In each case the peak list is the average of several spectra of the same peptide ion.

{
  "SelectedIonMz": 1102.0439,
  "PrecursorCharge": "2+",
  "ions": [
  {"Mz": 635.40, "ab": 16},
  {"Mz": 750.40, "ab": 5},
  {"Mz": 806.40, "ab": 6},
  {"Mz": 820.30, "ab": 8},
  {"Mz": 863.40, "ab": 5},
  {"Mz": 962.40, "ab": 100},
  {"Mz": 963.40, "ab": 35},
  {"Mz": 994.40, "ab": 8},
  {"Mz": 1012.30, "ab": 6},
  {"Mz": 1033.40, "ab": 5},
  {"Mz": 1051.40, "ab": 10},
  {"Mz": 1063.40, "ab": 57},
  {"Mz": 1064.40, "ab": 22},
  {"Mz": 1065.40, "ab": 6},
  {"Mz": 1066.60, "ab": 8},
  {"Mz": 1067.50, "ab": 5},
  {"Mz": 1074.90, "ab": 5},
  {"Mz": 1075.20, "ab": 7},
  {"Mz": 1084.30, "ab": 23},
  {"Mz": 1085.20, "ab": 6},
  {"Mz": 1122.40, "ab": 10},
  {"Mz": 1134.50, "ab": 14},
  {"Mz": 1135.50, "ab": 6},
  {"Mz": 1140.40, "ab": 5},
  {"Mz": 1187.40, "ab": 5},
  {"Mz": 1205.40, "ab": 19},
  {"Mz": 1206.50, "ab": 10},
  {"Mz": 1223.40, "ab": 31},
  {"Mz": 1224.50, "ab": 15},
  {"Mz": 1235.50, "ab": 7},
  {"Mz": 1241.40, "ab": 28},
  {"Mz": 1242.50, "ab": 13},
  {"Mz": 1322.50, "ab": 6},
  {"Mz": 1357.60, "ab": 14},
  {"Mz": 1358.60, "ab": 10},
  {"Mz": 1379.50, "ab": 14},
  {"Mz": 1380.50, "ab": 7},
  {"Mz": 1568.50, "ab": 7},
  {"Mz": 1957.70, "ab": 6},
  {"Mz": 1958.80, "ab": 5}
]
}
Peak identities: y5 = 635.40 | y6 +D = 750.40 | y8 +PD = 962.40 | y9 +T = 1063.40 | y10 +A = 1134.50 | y11 +T = 1235.50 | y12 +S = 1322.50 | y13 +G = 1379.50 | y15(2+) +FL = 820.30 | b11 = 1140.40 | b12 +T = 1241.40 | b15 +PDD = 1568.50 | b18 +PYE = 1957.70 | b7-18 = 806.40 | b8-18 = 863.40 | b11-18 = 1122.40 | b12-18 = 1223.40 | b10-18 or y19(2+) = 1051.40 | y8 13C = 963.40 | y9 13C = 1064.40 | y10 13C = 1135.50 | b12-18 13C = 1224.50 | b12 13C = 1242.50 | y13 13C = 1380.50 | b18 13C = 1958.80
Potential peptides:
  TFTLTFLGSTATPDDPYEVK, almost certain, 99%
Modified residues: none
Calculated monoisotopic mass: 2202.0732 Da
Intensity explained: 76%
Source protein: N-acyl-aromatic-L-amino acid amidohydrolase (carboxylate-forming) (Acy3, Q5M876)

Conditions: Sampled organism(s): Rattus norvegicus. For these spectra the fragmentation method was CID. MS2 resolution: low (0.5 m/z tolerance).